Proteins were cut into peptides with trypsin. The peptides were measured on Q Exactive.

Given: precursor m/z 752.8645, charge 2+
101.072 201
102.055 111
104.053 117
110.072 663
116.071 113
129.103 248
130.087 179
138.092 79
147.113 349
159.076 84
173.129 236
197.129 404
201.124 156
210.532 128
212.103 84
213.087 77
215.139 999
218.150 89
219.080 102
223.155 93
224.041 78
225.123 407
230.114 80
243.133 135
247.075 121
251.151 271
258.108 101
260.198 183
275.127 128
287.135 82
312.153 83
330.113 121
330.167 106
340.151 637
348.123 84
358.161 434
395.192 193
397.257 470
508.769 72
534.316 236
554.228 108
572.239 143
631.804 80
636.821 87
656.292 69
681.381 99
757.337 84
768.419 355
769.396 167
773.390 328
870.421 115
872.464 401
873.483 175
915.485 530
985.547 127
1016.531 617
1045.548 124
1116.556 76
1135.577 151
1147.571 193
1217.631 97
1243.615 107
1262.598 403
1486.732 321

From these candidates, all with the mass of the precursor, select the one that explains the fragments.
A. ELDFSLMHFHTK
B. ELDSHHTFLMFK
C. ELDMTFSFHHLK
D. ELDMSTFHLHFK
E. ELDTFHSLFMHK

C, i.e. ELDMTFSFHHLK. Series b and y, matched ions: 6 for A, 6 for B, 14 for C, 9 for D and 6 for E.

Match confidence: 0.99
Peak identities:
* 102.055 = a1
* 104.053 = M immonium
* 110.072 = H immonium
* 129.103 = y1-H2O
* 130.087 = y1-NH3
* 147.113 = y1
* 215.139 = a2
* 219.080 = internal-DM-CO
* 223.155 = internal-HL-CO
* 225.123 = b2-H2O
* 243.133 = b2
* 247.075 = internal-DM
* 251.151 = internal-HL
* 260.198 = y2
* 275.127 = internal-HH
* 330.113 = internal-DMT-H2O
* 330.167 = a3
* 340.151 = b3-H2O
* 348.123 = internal-DMT
* 358.161 = b3
* 397.257 = y3
* 508.769 = y8++
* 534.316 = y4
* 572.239 = b5-H2O
* 631.804 = y10++
* 681.381 = y5
* 768.419 = y6
* 915.485 = y7
* 1016.531 = y8
* 1147.571 = y9
* 1262.598 = y10